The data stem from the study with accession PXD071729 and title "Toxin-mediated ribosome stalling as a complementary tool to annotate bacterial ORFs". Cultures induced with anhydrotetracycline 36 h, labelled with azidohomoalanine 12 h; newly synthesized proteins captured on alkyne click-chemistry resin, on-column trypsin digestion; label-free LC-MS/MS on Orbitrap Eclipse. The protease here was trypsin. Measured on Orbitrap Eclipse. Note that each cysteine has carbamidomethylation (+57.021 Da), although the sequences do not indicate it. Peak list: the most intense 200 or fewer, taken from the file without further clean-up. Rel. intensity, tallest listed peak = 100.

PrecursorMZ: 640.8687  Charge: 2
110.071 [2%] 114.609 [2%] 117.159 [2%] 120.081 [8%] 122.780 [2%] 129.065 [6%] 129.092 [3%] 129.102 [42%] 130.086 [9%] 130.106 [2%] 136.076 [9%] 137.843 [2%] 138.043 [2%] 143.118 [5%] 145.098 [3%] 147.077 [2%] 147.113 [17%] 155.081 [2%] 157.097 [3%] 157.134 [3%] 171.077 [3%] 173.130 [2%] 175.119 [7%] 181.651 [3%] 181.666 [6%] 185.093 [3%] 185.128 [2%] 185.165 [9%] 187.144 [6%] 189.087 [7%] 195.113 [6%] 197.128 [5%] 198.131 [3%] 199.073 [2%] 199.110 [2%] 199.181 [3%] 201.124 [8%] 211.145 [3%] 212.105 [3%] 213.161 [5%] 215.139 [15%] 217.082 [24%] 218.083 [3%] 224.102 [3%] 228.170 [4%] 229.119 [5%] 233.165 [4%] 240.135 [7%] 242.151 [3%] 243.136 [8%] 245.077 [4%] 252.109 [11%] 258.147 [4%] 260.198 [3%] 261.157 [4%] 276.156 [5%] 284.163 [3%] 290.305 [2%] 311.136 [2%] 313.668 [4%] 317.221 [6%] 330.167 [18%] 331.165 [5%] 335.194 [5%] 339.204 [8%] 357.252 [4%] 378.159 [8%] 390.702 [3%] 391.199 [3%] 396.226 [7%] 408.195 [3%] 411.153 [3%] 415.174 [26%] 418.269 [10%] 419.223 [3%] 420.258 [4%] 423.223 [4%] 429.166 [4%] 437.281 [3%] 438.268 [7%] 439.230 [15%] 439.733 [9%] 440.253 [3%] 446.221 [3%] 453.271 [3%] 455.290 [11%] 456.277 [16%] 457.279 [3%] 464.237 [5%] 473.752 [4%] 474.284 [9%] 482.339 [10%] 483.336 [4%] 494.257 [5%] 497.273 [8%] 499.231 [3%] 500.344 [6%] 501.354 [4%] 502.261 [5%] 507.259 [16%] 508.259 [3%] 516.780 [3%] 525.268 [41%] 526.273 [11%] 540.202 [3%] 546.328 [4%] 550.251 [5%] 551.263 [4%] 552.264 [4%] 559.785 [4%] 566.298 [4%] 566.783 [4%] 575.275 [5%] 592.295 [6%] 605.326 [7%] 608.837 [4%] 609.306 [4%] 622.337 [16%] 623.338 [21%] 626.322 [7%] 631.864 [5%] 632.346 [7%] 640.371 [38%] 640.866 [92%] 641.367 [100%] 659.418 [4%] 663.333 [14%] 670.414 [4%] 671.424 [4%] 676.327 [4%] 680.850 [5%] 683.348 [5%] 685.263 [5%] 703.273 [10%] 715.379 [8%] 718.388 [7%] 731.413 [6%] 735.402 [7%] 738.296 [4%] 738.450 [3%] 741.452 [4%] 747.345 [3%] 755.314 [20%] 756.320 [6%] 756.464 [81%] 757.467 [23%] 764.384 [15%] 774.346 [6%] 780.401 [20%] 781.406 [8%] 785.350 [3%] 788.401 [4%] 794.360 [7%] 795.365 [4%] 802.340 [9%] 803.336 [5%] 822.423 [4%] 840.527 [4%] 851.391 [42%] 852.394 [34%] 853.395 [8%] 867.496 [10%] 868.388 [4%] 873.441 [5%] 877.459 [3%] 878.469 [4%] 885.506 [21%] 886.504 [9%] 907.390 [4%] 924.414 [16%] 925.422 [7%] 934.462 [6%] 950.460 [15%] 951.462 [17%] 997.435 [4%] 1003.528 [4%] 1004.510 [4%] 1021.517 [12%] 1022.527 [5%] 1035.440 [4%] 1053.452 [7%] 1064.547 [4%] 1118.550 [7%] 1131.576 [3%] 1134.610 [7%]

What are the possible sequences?
[Gln->pyro-Glu]-QGVKEPLQTGIK, probable, 90%

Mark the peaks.
parent 2+ isotope: 641.367
parent 2+: 640.866
y7: 756.464
y1-H2O: 129.102
b5: 525.268
y7 isotope: 757.467
y8: 885.506
y1: 147.113
b5-H2O: 507.259
b10: 1021.517
b5 isotope: 526.273
y8-H2O: 867.496
y4: 418.269
y1-NH3: 130.086
y8 isotope: 886.504
internal PLQ: 339.204
a5: 497.273
b4: 396.226
b11: 1134.610
parent-NH3 2+: 632.346
b7-NH3: 718.388
a3: 240.135
b7: 735.402
y3: 317.221
parent-H2O 2+: 631.864
b10-H2O 2+: 502.261
b10 isotope: 1022.527
b8-H2O 2+: 423.223
y6: 659.418
b9-H2O 2+: 473.752
b10-NH3: 1004.510
b10-H2O: 1003.528
y5: 546.328
y2: 260.198
internal PLQT: 440.253
b5-H2O isotope: 508.259
y7-H2O: 738.450
y1-H2O isotope: 130.106
Further peaks fit a co-eluting peptide: NHYPQDLECTAQESTK [z=3] - b2 252.109, y3 335.194, b3 415.174, y4 464.237, y5 592.295, y6 663.333, b6 755.314, y7 764.384, y8 924.414, b8 997.435, y9 1053.452